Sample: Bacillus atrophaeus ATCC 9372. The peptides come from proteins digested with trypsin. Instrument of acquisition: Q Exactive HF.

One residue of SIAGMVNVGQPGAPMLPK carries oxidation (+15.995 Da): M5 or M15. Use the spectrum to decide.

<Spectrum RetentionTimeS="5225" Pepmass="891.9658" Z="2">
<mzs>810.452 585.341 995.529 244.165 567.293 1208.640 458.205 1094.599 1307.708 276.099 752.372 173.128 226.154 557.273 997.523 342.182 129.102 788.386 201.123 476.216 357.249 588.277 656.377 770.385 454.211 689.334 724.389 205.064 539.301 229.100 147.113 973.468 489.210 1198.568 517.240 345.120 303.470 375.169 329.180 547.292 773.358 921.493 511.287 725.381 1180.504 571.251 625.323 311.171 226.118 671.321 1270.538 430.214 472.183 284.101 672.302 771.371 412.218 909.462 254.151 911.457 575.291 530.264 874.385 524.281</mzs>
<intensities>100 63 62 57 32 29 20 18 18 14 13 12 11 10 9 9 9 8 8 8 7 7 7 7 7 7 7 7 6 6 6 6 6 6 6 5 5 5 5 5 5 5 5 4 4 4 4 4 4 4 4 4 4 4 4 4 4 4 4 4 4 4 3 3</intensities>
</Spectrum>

y_5 at 585.341, y_8 at 810.452 and y_10 at 995.529 can be matched with the modification on M5, but not with it on M15. It is on M5, making the peptide SIAGM[+15.9949]VNVGQPGAPMLPK.

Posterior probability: 99%
Fragment matches:
m/z 129.10: y_1-18
m/z 147.11: y_1
m/z 173.13: a_2
m/z 201.12: b_2
m/z 205.06: GM[+15.9949] internal
m/z 226.12: QP internal
m/z 226.15: y_2-18
m/z 229.10: PM internal
m/z 244.17: y_2
m/z 254.15: b_3-18
m/z 276.10: AGM[+15.9949] internal
m/z 311.17: b_4-18
m/z 329.18: b_4
m/z 342.18: PML internal
m/z 357.25: y_3
m/z 375.17: AGM[+15.9949]V internal
m/z 412.22: b_5-64
m/z 454.21: PGAPM internal
m/z 458.21: b_5-18
m/z 476.22: b_5
m/z 511.29: b_6-64
m/z 557.27: b_6-18
m/z 567.29: PGAPML internal
m/z 585.34: y_5
m/z 656.38: y_6
m/z 671.32: b_7-18
m/z 672.30: b_7-17
m/z 770.39: b_8-18
m/z 771.37: b_8-17
m/z 788.39: b_8
m/z 810.45: y_8
m/z 921.49: y_9-17
m/z 973.47: b_10
m/z 995.53: y_10
m/z 1094.60: y_11
m/z 1208.64: y_12
m/z 1307.71: y_13